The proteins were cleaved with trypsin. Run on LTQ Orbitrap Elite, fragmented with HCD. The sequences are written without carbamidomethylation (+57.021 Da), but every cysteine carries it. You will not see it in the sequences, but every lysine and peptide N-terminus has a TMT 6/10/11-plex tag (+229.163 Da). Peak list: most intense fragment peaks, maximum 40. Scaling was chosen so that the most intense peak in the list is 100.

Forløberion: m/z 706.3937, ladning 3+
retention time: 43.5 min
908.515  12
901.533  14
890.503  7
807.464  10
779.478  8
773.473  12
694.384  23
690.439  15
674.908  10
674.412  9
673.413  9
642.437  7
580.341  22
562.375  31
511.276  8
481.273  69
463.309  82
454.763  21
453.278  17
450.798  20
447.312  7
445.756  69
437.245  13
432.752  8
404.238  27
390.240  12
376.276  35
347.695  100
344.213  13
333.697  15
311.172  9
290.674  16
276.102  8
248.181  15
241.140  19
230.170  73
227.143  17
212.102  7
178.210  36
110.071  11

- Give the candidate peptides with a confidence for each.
  1. GGHVNLTM(ox)LGAMQVSK - 0.99

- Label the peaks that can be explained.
    110.071 H immonium
  230.170 cleaved tag
  241.140 b3^2
  290.674 b4^2
  344.213 b2
  347.695 b5^2
  376.276 y1
  404.238 b6^2
  445.756 b7-18^2
  453.278 a3
  454.763 b7^2
  463.309 y2
  481.273 b3
  562.375 y3
  580.341 b4
  673.413 y4-17
  690.439 y4
  694.384 b5
  779.478 a6
  807.464 b6
  890.503 b7-18
  908.515 b7

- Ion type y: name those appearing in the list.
  y1, y2, y3 and y4.

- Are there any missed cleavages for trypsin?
  No missed cleavages.

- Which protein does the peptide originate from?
  Succinyl-CoA:3-ketoacid coenzyme A transferase 1, mitochondrial (Oxct1, Q9D0K2), residues 391 to 406.